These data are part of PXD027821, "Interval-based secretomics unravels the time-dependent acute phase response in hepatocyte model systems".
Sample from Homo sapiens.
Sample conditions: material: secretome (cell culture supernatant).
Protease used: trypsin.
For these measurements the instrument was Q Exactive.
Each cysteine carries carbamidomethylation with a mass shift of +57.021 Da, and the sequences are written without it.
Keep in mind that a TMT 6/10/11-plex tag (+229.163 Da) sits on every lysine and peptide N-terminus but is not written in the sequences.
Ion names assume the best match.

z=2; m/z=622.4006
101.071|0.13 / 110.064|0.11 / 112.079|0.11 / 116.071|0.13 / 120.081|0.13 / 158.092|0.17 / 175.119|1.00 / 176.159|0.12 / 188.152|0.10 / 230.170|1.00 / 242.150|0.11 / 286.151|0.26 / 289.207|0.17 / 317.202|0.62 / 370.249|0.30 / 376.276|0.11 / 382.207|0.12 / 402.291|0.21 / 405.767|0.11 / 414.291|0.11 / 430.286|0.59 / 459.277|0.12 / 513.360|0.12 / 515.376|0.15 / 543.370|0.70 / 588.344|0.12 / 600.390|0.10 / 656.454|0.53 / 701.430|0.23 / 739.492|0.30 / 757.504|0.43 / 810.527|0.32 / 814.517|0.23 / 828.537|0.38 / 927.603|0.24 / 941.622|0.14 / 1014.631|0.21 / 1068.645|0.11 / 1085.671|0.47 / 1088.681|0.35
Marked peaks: y1 at 175.119 | y5 at 588.344 | y6 at 701.430 | y7 at 814.517 | y8 at 927.603 | b1 at 317.202 | b2 at 430.286 | b3 at 543.370 | b4 at 656.454 | b5 at 757.504 | b6 at 828.537 | b7 at 941.622 | y1-NH3 at 158.092 | y2-NH3 at 286.151 | b5-H2O at 739.492 | b6-H2O at 810.527 | a1 at 289.207 | a2 at 402.291 | a3 at 515.376 | int. LQ at 242.150 | Imm-Q at 101.071 | intact tag at 230.170
Assignment: SLILTALQR
Estimated confidence: 0.99
Mods: only the fixed ones | Molecular formula: C53[13C]4H103N14[15N]O15 | Error: +0.3 ppm | Explained intensity: 73% | Backbone bonds with an ion: 8 of 8 | Organism: Homo sapiens | Measured neutral mass: 1242.787 Da | Order not shown by the fragments: none